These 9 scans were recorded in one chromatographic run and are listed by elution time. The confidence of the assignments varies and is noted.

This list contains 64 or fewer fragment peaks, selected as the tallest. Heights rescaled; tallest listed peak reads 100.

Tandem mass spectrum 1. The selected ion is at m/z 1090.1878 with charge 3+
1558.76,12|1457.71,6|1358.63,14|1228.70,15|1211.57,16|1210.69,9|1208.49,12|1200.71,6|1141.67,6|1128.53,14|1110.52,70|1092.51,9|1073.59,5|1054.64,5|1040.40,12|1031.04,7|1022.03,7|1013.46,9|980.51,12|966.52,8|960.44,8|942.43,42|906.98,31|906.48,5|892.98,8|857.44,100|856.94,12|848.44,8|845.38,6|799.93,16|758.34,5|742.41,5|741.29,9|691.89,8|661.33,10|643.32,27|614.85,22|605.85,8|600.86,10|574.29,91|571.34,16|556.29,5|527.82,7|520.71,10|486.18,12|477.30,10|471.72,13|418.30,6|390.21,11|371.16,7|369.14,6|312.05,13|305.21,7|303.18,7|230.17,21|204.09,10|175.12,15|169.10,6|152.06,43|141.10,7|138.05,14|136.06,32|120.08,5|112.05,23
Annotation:
y1 +R 175.12
y2 +Q 303.18
y3 +S 390.21
y5 +PS 574.29
y6 +S[Phospho] 741.29
y9 +PSD 1040.40
y9(2+) 520.71
y11 +PA 1208.49
b3(2+) +[TMTpro]-SK[TMTpro]E 477.30
b4 +T 1054.64
b4(2+) 527.82
b5 +S 1141.67
b5(2+) 571.34
b6 +S 1228.70
b6(2+) 614.85
b8(2+) +PG 691.89
b9(2+) +T 742.41
b10(2+) +D 799.93
b11(2+) +D 857.44
b12(2+) +V 906.98
b13(2+) +F 980.51
b14(2+) +T 1031.04
y5-H2O 556.29
y6-H3PO4 643.32
y7-H3PO4 758.34
y8-H3PO4 845.38
y9-H3PO4 942.43
y9-H3PO4(2+) 471.72
y10-H3PO4 1013.46
y11-H3PO4 1110.52
y12-H3PO4 1211.57
y13-H3PO4 1358.63
y14-H3PO4 1457.71
b6-H2O 1210.69
b6-H2O(2+) 605.85
b11-H2O(2+) 848.44
b14-H2O(2+) 1022.03
a6 1200.71
PA-CO internal 141.10
PA internal 169.10
PGTD internal 371.16
PGTDD internal 486.18
Imm-F 120.08
cleaved tag 305.21
ID: [TMTpro]-SK[TMTpro]ETSSPGTDDVFTPAPSDS[Phospho]PSSQR
Reliability: 0.95

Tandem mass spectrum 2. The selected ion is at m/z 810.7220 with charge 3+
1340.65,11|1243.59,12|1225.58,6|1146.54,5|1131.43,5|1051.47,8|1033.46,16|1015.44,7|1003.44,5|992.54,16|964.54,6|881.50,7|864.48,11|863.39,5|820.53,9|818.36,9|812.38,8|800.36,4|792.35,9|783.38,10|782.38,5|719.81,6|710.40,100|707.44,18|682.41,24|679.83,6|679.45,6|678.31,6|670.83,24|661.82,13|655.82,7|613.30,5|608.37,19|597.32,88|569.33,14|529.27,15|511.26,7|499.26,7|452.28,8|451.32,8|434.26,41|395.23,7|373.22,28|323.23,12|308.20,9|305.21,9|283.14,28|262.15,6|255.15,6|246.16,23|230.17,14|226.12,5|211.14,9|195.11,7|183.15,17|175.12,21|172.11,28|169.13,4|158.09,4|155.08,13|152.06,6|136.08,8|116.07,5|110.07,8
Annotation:
y1 +R 175.12
y3 +PT 373.22
y10 1131.43
y13(2+) +PPL 719.81
b1 +[TMTpro]-E 434.26
b2 +Y 597.32
b3 +I 710.40
b5 +PG 864.48
b6 +Q 992.54
y1-NH3 158.09
y5-H3PO4 529.27
y8-H3PO4 818.36
y10-H3PO4 1033.46
y11-H3PO4 1146.54
y12-H3PO4 1243.59
y13-H3PO4 1340.65
y13-H3PO4(2+) 670.83
a2 569.33
a3 682.41
a6 964.54
PG internal 155.08
IP-CO internal 183.15
PP internal 195.11
IP internal 211.14
QP internal 226.12
PGQ internal 283.14
PPL internal 308.20
PPLS internal 395.23
Imm-Y 136.08
cleaved tag 305.21
ID: [TMTpro]-EYIPGQPPLSQSSDSS[Phospho]PTR
Reliability: 0.80
Alternatives: [TMTpro]-EYIPGQPPLSQSSDS[Phospho]SPTR - 0.15
These differ only in where the modification sits.

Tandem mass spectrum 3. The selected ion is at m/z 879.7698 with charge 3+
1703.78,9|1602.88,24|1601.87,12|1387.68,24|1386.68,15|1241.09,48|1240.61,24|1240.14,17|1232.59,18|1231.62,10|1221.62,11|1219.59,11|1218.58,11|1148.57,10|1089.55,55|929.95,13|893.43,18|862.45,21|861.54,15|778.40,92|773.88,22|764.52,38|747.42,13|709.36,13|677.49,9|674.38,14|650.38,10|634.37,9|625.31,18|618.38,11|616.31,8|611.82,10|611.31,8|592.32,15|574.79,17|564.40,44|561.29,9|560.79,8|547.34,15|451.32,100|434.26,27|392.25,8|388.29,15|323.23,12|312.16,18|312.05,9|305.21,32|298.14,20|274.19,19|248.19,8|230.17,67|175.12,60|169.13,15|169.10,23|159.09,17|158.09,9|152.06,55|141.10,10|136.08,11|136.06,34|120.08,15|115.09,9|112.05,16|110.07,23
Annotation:
y1 +R 175.12
y5 592.32
y6 +W 778.40
y7 +D 893.43
y9 +PV 1089.55
y10 +E 1218.58
y12 +PA 1386.68
b1 +[TMTpro]-E 434.26
b7 1148.57
b7(2+) 574.79
b8(2+) +T 625.31
b10(2+) +PA 709.36
b11(2+) +E 773.88
y1-NH3 158.09
b3-NH3 674.38
b8-NH3 1232.59
b8-H2O(2+) 616.31
PAE internal 298.14
PVD internal 312.16
Imm-F 120.08
Imm-W 159.09
cleaved tag 305.21
y10+i 1219.59
y12+i 1387.68
ID: [TMTpro]-ERTPC[Carbamidomethyl]AETPAEPVDWAFAQR picked at isotope +2
Reliability: 0.90

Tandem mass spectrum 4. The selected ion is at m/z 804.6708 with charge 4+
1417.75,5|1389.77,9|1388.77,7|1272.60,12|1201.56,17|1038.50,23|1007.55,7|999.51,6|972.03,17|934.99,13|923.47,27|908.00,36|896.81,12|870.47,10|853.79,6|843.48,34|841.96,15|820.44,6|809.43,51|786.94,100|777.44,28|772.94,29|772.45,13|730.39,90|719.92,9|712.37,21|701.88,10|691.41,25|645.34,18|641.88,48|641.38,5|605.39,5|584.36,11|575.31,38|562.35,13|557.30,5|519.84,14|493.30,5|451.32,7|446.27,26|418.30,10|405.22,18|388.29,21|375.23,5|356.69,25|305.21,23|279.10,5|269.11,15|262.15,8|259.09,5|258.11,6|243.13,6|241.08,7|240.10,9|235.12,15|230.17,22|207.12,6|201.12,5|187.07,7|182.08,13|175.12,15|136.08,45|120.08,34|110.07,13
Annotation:
y1 +R 175.12
y2 +S 262.15
y3 +L 375.23
y4 +A 446.27
y5 +E 575.31
y6 +H 712.37
y6(2+) 356.69
y7 +P 809.43
y7(2+) 405.22
y8 +N 923.47
y9 +D 1038.50
y10 +Y 1201.56
y11 +A 1272.60
b1 +[TMTpro]-L 418.30
b8(2+) 645.34
b9(2+) +L 701.88
b10(2+) +G 730.39
b11(2+) +L 786.94
b12(2+) +I 843.48
b13(2+) +E 908.00
b14(2+) +Q 972.03
b15(2+) +A 1007.55
y5-H2O 557.30
LS internal 201.12
PH-CO internal 207.12
PH internal 235.12
EQ-H2O internal 240.10
EE-H2O internal 241.08
EL internal 243.13
EQ internal 258.11
EE internal 259.09
YD internal 279.10
Imm-H 110.07
Imm-Y 136.08
cleaved tag 305.21
ID: [TMTpro]-LNQSQREELGLIEQAYDNPHEALSR picked at isotope +1
Reliability: 0.90

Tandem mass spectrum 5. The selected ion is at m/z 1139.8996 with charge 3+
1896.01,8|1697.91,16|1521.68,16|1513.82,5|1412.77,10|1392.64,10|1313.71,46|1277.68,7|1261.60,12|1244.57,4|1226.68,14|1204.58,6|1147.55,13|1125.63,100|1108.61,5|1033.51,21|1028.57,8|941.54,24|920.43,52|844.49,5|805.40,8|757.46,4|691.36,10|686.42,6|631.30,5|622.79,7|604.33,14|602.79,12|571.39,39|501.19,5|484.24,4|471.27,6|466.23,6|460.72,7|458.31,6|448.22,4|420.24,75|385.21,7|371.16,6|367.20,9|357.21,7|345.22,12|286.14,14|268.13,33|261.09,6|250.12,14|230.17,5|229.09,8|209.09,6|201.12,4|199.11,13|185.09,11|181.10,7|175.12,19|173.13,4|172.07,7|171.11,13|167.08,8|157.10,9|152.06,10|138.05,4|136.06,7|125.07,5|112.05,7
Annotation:
y1 +R 175.12
y3 +GL 345.22
y4 +L 458.31
y5 +L 571.39
y6 +D 686.42
y7 +A 757.46
y8 +S 844.49
y9 +P 941.54
y9(2+) 471.27
y10 +S 1028.57
y11 +P 1125.63
y12 +T 1226.68
y13 +S 1313.71
y14 +V 1412.77
y15 +T 1513.82
y17 +PS 1697.91
y19 +PT 1896.01
b1 +[TMTpro]-D 420.24
b3 +PS 604.33
b4 +S 691.36
b5 +N 805.40
b6 +D 920.43
b7 +I 1033.51
b8 +N 1147.55
b9 +G 1204.58
b10 +G 1261.60
b11 +M 1392.64
b12 +E 1521.68
y11-NH3 1108.61
b10-NH3 1244.57
PS-CO internal 157.10
PS-H2O internal 167.08
LG internal 171.11
NG internal 172.07
TV-CO internal 173.13
PT-H2O internal 181.10
PS internal 185.09
PT internal 199.11
TV internal 201.12
NGG internal 229.09
ME internal 261.09
TPS-H2O internal 268.13
TPS internal 286.14
PSAD internal 371.16
PSTV internal 385.21
PTPST internal 484.24
PSSND internal 501.19
ID: [TMTpro]-DPSSNDINGGMEPTPSTVSTPSPSADLLGLR picked at isotope +1
Reliability: 0.99

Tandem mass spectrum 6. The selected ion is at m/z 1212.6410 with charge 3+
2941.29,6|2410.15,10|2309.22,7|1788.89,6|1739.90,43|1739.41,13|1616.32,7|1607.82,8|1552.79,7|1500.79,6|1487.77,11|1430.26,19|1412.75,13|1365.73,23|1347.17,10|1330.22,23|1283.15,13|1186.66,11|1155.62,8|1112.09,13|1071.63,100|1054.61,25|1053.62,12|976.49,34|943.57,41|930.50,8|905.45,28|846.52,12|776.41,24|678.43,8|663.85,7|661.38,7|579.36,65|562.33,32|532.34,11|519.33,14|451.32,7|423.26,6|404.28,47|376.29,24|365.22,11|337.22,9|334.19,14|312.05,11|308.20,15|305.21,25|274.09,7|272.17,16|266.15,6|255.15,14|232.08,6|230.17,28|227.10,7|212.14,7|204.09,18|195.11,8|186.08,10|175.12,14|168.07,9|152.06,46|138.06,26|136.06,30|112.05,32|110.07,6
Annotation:
y1 +R 175.12
y2 +P 272.17
y5 +PPL 579.36
y6 +V 678.43
y8 +PA 846.52
y9 +P 943.57
y10 +Q 1071.63
y11 +D 1186.66
y13 +PE 1412.75
y21 2309.22
y24(2+) +PPR 1330.22
y25(2+) +A 1365.73
y26(2+) +E 1430.26
y27(2+) +D 1487.77
y29(2+) +QE 1616.32
b1 +[TMTpro]-V 404.28
b2 +Q 532.34
b3 +E 661.38
b4 +D 776.41
b5 +E 905.45
b6 +A 976.49
b9(2+) +PPR 663.85
b14(2+) 930.50
b17(2+) +LYS 1112.09
y2-NH3 255.15
y5-NH3 562.33
y10-NH3 1054.61
a1 376.29
PP internal 195.11
PE internal 227.10
APP internal 266.15
PPL internal 308.20
PPAV internal 365.22
cleaved tag 305.21
ID: [TMTpro]-VQEDEAPPRPPLPELYSPEDQPPAVPPLPR picked at isotope +1
Reliability: 0.99

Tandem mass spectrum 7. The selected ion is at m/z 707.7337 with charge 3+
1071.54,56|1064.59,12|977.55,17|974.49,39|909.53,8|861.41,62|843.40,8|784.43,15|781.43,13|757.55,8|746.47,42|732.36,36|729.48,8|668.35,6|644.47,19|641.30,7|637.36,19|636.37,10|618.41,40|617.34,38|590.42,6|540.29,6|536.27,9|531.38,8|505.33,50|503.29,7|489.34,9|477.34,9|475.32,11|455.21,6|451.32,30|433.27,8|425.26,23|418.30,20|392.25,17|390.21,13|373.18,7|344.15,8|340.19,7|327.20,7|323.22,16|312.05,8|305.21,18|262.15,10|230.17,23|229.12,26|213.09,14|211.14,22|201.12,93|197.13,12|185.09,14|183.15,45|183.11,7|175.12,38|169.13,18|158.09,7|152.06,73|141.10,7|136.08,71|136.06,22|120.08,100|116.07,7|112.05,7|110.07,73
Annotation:
y1 +R 175.12
y3 +HL 425.26
y4 +D 540.29
y5 +Q 668.35
y6 +I 781.43
y8 +PV 977.55
y9 +S 1064.59
b1 +[TMTpro]-S 392.25
b2 +L 505.33
b3 +I 618.41
b4 +Q 746.47
b5 +Y 909.53
y1-NH3 158.09
a2 477.34
a3 590.42
Imm-H 110.07
Imm-F 120.08
Imm-Y 136.08
cleaved tag 305.21
ID: [TMTpro]-SLIQYFSPVIQDHLR picked at isotope +1
Reliability: 0.99

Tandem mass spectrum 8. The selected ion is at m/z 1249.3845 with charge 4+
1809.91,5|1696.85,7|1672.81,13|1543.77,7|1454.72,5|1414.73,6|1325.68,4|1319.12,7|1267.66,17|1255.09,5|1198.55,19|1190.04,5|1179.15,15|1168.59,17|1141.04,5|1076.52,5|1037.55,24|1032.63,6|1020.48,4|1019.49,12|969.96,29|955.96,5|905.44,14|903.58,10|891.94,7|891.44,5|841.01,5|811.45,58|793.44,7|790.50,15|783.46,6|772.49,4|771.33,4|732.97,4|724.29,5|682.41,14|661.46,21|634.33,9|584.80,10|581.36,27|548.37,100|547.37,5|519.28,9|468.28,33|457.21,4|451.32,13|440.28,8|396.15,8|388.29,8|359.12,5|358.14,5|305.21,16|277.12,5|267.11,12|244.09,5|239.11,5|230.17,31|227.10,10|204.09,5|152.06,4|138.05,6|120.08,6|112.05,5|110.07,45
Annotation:
y1 +K[TMTpro] 451.32
y2 +P 548.37
y3 +L 661.46
y4 +E 790.50
y5 +I 903.58
y6 +E 1032.63
y7(2+) +K[TMTpro] 732.97
y9(2+) +SE 841.01
y15(2+) 1179.15
b1 +[TMTpro]-Y 468.28
b2 +I 581.36
b3 +T 682.41
b4 +E 811.45
b6 +PE 1037.55
b7 +M 1168.59
b8 +V 1267.66
b9 +F 1414.73
b10 +E 1543.77
b11 +E 1672.81
b12(2+) +H 905.44
b13(2+) +E 969.96
b14(2+) +V 1019.49
b15(2+) +N 1076.52
b16(2+) +E 1141.04
b17(2+) +D 1198.55
b18(2+) +I 1255.09
b19(2+) +Q 1319.12
y4-H2O 772.49
b4-H2O 793.44
b17-NH3(2+) 1190.04
a1 440.28
a4 783.46
EP internal 227.10
EH-CO internal 239.11
NE internal 244.09
EH internal 267.11
FE internal 277.12
PEM internal 358.14
NED internal 359.12
EEH internal 396.15
PEMV internal 457.21
Imm-H 110.07
Imm-F 120.08
cleaved tag 305.21
ID: [TMTpro]-YITEPEMVFEEHEVNEDIQPMTAFESEK[TMTpro]EIELPK[TMTpro] picked at isotope +1
Reliability: 0.99

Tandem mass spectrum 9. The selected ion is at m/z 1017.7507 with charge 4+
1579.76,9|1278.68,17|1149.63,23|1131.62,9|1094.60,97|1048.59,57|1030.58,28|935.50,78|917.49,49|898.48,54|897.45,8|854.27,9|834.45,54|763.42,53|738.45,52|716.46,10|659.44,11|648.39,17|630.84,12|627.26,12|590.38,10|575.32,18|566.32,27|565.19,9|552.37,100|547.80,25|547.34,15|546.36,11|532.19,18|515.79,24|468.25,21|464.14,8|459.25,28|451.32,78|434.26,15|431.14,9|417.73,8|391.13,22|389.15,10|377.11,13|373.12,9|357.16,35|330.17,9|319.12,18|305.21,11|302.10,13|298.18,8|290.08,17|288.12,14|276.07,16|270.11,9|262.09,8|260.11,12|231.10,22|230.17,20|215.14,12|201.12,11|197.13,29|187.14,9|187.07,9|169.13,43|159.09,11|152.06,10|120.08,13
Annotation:
y1 +K[TMTpro] 451.32
y2 +T 552.37
y3 +W 738.45
y4 +C[Carbamidomethyl] 898.48
y6 +PV 1094.60
y6(2+) 547.80
b1 +[TMTpro]-E 434.26
b2 +L 547.34
b3 +T 648.39
b4 +D 763.42
b5 +A 834.45
b6 +T 935.50
b7 +I 1048.59
b8 +T 1149.63
b9 +E 1278.68
b12 +GED 1579.76
b6-H2O 917.49
b7-H2O 1030.58
b8-H2O 1131.62
PV-CO internal 169.13
DA internal 187.07
LT-CO internal 187.14
PV internal 197.13
LT internal 215.14
TE internal 231.10
VC[Carbamidomethyl] internal 260.11
TC[Carbamidomethyl] internal 262.09
TDA-H2O internal 270.11
C[Carbamidomethyl]D internal 276.07
TDA internal 288.12
C[Carbamidomethyl]E internal 290.08
GED internal 302.10
LTD internal 330.17
PVC[Carbamidomethyl] internal 357.16
C[Carbamidomethyl]ET-H2O internal 373.12
TC[Carbamidomethyl]D internal 377.11
VC[Carbamidomethyl]E internal 389.15
C[Carbamidomethyl]ET internal 391.13
EGED internal 431.14
STC[Carbamidomethyl]D internal 464.14
Imm-W 159.09
cleaved tag 305.21
ID: [TMTpro]-ELTDATITEGEDLTLVC[Carbamidomethyl]ETSTC[Carbamidomethyl]DIPVC[Carbamidomethyl]WTK[TMTpro] picked at isotope +2
Reliability: 0.99

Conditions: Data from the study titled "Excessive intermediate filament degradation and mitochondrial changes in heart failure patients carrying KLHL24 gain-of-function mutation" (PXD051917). Organism of origin: Homo sapiens. The peptides come from proteins digested with trypsin. Data were collected with HCD fragmentation on Orbitrap Exploris 480.